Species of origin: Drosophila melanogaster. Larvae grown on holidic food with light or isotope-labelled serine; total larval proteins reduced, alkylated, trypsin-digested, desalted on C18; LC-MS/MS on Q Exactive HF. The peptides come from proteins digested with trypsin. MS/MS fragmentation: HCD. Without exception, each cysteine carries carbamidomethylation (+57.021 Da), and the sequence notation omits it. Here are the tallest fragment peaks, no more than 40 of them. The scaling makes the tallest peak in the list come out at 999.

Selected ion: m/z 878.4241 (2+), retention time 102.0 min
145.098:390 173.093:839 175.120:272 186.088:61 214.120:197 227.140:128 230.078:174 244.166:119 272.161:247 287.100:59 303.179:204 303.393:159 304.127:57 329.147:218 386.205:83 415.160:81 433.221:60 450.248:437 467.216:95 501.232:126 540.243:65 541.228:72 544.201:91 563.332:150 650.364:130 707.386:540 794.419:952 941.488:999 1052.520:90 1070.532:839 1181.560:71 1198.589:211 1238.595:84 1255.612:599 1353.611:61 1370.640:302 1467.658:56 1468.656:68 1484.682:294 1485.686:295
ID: TAVNDGQEFSGSIFQR (confidence 0.99)
Modifications: none
Theoretical neutral mass: 1754.8224 Da
Bond coverage: 14 of 15
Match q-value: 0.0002
Protein: Voltage-dependent anion-selective channel (porin, Q94920)
Measured neutral mass: 1754.834 Da
Specificity: one end was not made by the enzyme
Residues the ladder does not order: T1-A2
Peak labels:
145.098 390 a2
173.093 839 b2
175.120 272 y1
186.088 61 int GQ
214.120 197 int VN
227.140 128 unassigned
230.078 174 int ND
244.166 119 a3
272.161 247 b3
287.100 59 int NDG
303.179 204 y2
303.393 159 unassigned
304.127 57 unassigned
329.147 218 int VND
386.205 83 b4
415.160 81 int NDGQ
433.221 60 y3-NH3
450.248 437 y3
467.216 95 unassigned
501.232 126 b5
540.243 65 b6-H2O
541.228 72 b6-NH3
544.201 91 unassigned
563.332 150 y4
650.364 130 y5
707.386 540 y6
794.419 952 y7
941.488 999 y8
1052.520 90 y9-H2O
1070.532 839 y9
1181.560 71 y10-NH3
1198.589 211 y10
1238.595 84 y11-NH3
1255.612 599 y11
1353.611 61 y12-NH3
1370.640 302 y12
1467.658 56 y13-NH3
1468.656 68 y13-NH3 M+1
1484.682 294 y13
1485.686 295 y13 M+1